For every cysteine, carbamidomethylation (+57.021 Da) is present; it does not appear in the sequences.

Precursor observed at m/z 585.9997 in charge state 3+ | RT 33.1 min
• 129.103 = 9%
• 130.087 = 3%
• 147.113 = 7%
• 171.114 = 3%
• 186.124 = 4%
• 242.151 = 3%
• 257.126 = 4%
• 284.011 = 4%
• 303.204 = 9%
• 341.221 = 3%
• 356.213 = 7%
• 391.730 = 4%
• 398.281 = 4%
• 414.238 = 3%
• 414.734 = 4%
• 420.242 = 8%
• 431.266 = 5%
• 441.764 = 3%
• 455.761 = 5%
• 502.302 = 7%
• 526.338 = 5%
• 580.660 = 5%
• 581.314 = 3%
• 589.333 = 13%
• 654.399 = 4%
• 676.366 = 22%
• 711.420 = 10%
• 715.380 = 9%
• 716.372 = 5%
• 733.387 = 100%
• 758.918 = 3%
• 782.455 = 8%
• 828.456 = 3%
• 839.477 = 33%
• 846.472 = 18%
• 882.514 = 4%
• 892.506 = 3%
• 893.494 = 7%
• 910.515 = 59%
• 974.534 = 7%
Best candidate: KGVLQQGAGALGSSAQGVK, probability 99%
Modifications: none
Calculated monoisotopic mass: 1754.9639 Da
Cleavages seen: 15 of 18
Protein match: Palmitoyltransferase ZDHHC11 (ZDHHC11, Q9H8X9)
Neutral mass: 1754.977 Da
Order not fixed by the main ion series: K1-G2, V3-L4, G17-V18
Peak labels: 733.39 y8, 910.52 b10, 839.48 b9, 676.37 y7, 846.47 y9, 589.33 y6, 711.42 b7, 715.38 y8-H2O, 303.20 y3, 129.10 y1-H2O, 782.46 b8, 420.24 b9++, 356.21 b7++, 502.30 y5, 893.49 b10-NH3, 147.11 y1, 974.53 y11, 526.34 b5, 431.27 y4, 455.76 b10++, 882.51 a10, 257.13 int(QQ), 391.73 b8++, 398.28 b4, 186.12 b2, 414.73 y9-H2O++, 654.40 b6, 892.51 b10-H2O, 171.11 int(LG), 414.24 y4-NH3, 130.09 y1-NH3, 828.46 y9-H2O, 341.22 int(VLQ), 242.15 int(LQ)

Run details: Taxon: Homo sapiens. Fragmentation = HCD.